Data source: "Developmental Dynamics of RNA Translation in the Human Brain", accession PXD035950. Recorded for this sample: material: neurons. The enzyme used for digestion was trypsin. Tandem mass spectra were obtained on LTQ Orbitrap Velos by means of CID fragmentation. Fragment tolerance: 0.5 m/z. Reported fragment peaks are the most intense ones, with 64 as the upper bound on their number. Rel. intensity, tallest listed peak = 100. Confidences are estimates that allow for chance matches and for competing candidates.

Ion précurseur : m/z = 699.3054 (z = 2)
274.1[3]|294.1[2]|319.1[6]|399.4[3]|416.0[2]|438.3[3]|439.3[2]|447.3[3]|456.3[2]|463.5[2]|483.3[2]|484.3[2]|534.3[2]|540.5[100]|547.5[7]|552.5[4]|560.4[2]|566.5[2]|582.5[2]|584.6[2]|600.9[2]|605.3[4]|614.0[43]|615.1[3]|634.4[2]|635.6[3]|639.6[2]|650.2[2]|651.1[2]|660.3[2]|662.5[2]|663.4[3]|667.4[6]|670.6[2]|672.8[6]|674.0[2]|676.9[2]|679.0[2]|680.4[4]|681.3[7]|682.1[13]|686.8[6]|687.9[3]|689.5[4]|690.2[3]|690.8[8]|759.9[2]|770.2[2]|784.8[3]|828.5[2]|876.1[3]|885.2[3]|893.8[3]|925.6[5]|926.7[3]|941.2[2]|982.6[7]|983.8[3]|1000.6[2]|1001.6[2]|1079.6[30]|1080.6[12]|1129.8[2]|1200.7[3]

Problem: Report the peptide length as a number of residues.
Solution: 12 residues.

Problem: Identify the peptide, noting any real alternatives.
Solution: GNFPGPFEEEM[Oxidation]K
Confidence: 0.99

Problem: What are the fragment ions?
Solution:
y2 294.1
b3 319.1
b4-NH3 399.4
y7 2+ 463.5
y9 2+ 540.5
y10 2+ 614.0
y5-H2O 663.4
y5 681.3
y7 925.6
y7 isotope 926.7
y8 982.6
y8 isotope 983.8
y9 1079.6
y9 isotope 1080.6

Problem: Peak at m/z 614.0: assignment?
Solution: Identity of m/z 614.0: y10 2+ - the last 10 residues (FPGPFEEEMK), charge 2+.

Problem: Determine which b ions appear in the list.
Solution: b3.

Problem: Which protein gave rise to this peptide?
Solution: Acid ceramidase (ASAH1, Q13510), residues 106 to 117.